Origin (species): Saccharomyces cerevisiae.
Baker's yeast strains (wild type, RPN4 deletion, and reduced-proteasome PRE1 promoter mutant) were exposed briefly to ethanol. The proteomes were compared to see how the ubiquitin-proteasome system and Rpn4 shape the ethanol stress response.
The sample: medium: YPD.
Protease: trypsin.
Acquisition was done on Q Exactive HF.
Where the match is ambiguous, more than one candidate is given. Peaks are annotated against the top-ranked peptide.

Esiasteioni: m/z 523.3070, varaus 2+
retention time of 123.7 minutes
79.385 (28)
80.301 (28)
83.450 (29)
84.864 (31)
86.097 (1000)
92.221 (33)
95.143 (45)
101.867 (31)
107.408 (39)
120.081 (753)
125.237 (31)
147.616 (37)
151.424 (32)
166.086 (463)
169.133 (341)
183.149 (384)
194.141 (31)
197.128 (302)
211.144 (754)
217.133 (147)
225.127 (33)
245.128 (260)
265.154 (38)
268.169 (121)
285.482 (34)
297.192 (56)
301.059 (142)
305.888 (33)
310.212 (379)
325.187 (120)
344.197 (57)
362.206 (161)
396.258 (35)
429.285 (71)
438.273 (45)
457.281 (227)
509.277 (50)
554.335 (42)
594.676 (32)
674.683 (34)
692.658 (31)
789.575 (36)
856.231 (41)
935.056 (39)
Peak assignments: 86.10 [immonium L/I] | 120.08 [immonium F] | 166.09 [y_1] | 265.15 [y_2] | 297.19 [a_4] | 310.21 [internal PLV] | 325.19 [b_4] | 344.20 [y_3-H2O] | 362.21 [y_3] | 438.27 [b_5] | 457.28 [internal PLVF] | 509.28 [y_4] | 554.34 [internal PLVFP]
Proposed peptide: GGIPLVFPVF (prob. 0.99)
PTMs: none; Molecular formula: C54H80N10O11; Calculated monoisotopic mass: 1044.6008 Da; Intensity explained: 51%; Cleavages seen: 6 of 9; From protein: Glucose-6-phosphate 1-epimerase (YMR099C, Q03161); Residues: 58-67; Termini: one end was not made by the enzyme; Order not shown by the fragments: G1-P4